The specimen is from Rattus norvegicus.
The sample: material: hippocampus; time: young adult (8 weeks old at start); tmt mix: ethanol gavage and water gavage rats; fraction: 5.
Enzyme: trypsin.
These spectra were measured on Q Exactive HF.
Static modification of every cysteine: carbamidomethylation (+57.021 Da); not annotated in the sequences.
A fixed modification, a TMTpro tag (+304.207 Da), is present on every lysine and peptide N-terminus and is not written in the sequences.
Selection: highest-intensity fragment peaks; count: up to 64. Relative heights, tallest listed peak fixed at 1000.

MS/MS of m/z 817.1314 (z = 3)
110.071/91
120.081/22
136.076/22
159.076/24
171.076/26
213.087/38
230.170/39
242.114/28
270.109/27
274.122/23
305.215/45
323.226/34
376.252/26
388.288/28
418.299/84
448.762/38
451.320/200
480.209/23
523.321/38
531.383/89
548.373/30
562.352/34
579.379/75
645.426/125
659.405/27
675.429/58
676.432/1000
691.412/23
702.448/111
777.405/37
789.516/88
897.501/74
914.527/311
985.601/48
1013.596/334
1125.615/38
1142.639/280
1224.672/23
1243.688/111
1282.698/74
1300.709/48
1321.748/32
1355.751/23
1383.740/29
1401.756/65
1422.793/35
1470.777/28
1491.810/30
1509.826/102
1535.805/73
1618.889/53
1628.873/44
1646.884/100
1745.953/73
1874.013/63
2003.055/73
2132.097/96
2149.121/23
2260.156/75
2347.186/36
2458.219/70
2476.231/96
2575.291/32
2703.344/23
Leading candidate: LLNGPDVETGTSTAIPQK - 0.99
Modified residues: only the fixed ones
Formula: C95[13C]14H183N23[15N]4O35
Precursor mass error: +0.1 ppm
Share of listed intensity explained: 66%
Bonds covered: 14 of 17
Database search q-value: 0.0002
Organism: Rattus norvegicus
Precursor neutral mass: 2448.372 Da
Stretches of unproven order: P5-D6, S12-A14
Matched peaks:
451.320 → y1
579.379 → y2
676.432 → y3
789.516 → y4
418.299 → b1
531.383 → b2
645.426 → b3
702.448 → b4
914.527 → b6
1013.596 → b7
1142.639 → b8
1243.688 → b9
1300.709 → b10
1401.756 → b11
562.352 → y2-NH3
659.405 → y3-NH3
897.501 → b6-NH3
1125.615 → b8-NH3
1282.698 → b10-H2O
1383.740 → b11-H2O
1470.777 → b12-H2O
985.601 → a7
159.076 → internal TG
213.087 → internal PD
270.109 → internal GPD
305.215 → whole tag